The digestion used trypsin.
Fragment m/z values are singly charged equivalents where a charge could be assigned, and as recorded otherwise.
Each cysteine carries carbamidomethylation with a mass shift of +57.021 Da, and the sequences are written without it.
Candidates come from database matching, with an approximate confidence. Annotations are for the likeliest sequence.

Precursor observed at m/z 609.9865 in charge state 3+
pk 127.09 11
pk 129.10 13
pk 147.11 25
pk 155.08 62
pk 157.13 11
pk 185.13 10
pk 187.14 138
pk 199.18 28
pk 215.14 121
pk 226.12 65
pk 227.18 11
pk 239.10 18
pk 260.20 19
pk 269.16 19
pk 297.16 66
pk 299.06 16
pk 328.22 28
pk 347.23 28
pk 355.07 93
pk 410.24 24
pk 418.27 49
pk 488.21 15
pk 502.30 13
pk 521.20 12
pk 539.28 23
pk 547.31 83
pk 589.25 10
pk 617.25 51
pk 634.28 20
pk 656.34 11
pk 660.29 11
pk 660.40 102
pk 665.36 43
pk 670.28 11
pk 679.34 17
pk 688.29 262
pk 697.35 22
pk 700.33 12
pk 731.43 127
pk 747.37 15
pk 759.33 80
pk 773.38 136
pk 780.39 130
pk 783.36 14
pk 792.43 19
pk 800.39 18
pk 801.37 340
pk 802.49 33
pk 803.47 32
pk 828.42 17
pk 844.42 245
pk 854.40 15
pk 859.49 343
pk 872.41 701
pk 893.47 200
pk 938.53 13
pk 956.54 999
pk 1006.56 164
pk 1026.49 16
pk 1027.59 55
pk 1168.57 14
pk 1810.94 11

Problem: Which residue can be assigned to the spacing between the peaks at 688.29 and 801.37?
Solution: It works out to 113.08, which fits leucine or isoleucine (L/I) (residue mass 113.08).

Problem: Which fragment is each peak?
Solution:
int PG-CO 127.09
y1-H2O 129.10
y1 147.11
int PG 155.08
int AL-CO 157.13
int AL 185.13
int APG 226.12
y2 260.20
int APGA 297.16
y3 347.23
int PGAAI 410.24
y4 418.27
b4 488.21
int PGAAIE 539.28
y5 547.31
b5 617.25
y6 660.40
b6-H2O 670.28
b6 688.29
y7 731.43
a7 773.38
b7-H2O 783.36
b7 801.37
a8 844.42
b8-H2O 854.40
y9 859.49
b8 872.41
y10-H2O 938.53
y10 956.54
b10 1026.49
y11 1027.59
b12 1168.57

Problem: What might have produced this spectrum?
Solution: TDRDEALAPGAAIEASLK 99%

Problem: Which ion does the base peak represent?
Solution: mz=956.54; ion=y10; description=the last 10 residues (PGAAIEASLK), charge 1+